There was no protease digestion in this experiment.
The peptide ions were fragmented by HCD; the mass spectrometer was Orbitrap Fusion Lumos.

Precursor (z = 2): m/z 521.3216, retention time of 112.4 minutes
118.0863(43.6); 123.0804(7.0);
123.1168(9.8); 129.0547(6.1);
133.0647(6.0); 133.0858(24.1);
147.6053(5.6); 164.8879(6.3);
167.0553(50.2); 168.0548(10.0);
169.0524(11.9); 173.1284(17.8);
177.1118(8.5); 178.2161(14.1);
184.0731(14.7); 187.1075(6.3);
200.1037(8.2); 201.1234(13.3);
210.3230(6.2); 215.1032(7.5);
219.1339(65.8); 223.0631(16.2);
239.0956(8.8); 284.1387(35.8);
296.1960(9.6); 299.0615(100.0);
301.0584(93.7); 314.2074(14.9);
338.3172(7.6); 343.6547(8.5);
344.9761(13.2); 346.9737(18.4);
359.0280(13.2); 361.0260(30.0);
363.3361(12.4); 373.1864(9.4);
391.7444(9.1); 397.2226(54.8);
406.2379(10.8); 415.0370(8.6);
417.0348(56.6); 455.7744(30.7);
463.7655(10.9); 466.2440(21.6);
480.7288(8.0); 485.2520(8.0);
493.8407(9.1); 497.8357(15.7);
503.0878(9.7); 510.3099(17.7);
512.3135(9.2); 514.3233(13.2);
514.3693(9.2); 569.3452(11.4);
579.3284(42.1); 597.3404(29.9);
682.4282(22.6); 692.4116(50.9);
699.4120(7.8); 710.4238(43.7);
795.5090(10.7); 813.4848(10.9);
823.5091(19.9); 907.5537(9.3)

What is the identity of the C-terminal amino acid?
Valine, V.

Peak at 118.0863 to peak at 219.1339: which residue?
Peak-to-peak difference 101.0476; matches threonine (T), residue mass 101.0477.

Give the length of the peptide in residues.
The peptide is 9 residues long.

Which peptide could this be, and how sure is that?
1) LPWISILTV, probability 0.99

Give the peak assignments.
- y2, 219.13
- b3, 397.22
- b6-H2O, 692.41
- b6, 710.42
- y1, 118.09
- b5-H2O, 579.33
- b5, 597.34
- a6, 682.43
- b7, 823.51
- b4, 510.31
- y3-H2O, 314.21
- y2-H2O, 201.12
- y5-H2O, 514.32
- a5, 569.35
- y7-H2O, 813.48
- a7, 795.51
- precursor-H2O^2, 512.31

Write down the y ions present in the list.
y1 and y2.

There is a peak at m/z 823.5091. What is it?
Assignment for m/z 823.5091: b7, i.e. the first 7 residues (LPWISIL), charge 1+.